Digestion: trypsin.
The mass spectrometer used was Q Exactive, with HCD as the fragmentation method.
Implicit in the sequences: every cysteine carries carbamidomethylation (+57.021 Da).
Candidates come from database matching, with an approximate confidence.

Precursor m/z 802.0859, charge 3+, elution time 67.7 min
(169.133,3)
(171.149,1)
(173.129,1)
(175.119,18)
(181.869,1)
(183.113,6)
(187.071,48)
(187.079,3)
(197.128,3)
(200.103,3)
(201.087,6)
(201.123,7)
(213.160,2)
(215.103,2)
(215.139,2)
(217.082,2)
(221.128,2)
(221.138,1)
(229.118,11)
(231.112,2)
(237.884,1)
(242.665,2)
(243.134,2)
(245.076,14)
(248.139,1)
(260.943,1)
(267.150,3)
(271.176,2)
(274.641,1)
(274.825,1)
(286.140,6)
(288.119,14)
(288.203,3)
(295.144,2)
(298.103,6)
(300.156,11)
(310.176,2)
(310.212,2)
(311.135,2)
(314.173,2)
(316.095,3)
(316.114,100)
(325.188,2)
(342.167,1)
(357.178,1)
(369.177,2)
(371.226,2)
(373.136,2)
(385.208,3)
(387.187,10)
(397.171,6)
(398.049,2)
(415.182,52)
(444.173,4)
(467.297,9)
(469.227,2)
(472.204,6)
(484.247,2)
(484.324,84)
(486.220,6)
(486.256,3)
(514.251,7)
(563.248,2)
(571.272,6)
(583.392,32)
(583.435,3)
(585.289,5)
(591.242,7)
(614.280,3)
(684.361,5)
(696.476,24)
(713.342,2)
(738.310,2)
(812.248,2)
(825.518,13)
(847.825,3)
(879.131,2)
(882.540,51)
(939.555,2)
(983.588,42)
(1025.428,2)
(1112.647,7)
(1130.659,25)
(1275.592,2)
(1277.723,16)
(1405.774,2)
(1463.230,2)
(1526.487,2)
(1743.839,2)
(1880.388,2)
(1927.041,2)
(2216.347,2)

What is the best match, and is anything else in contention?
DAEVVGIDEAQFFTGELVPVIR
Assignment confidence: secure, 99%

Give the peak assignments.
- internal-VP-CO, 169.133
- y1, 175.119
- b2, 187.071
- internal-VP, 197.128
- internal-AQ, 200.103
- internal-AE, 201.087
- internal-EV-CO, 201.123
- internal-LV, 213.160
- internal-EL-CO, 215.139
- internal-DE-CO, 217.082
- internal-EV, 229.118
- y4 2+, 242.665
- internal-EL, 243.134
- internal-DE, 245.076
- internal-FF-CO, 267.150
- y2-NH3, 271.176
- internal-GID, 286.140
- a3, 288.119
- y2, 288.203
- internal-FF, 295.144
- b3-H2O, 298.103
- internal-AEV, 300.156
- internal-LVP, 310.212
- b3, 316.114
- internal-EVVG, 385.208
- a4, 387.187
- b4-H2O, 397.171
- b4, 415.182
- internal-DEAQ, 444.173
- y4-NH3, 467.297
- y4, 484.324
- a5, 486.256
- b5, 514.251
- b6, 571.272
- y5, 583.392
- b7, 684.361
- y6, 696.476
- y7, 825.518
- y8, 882.540
- y9, 983.588
- y10-H2O, 1112.647
- y10, 1130.659
- y11, 1277.723
- y12, 1405.774

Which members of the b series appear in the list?
b2, b3, b4, b5, b6 and b7.

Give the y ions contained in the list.
y1, y2, y4, y5, y6, y7, y8, y9, y10, y11 and y12.

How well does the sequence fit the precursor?
Theoretical m/z = 802.0847, thus error = +1.5 ppm.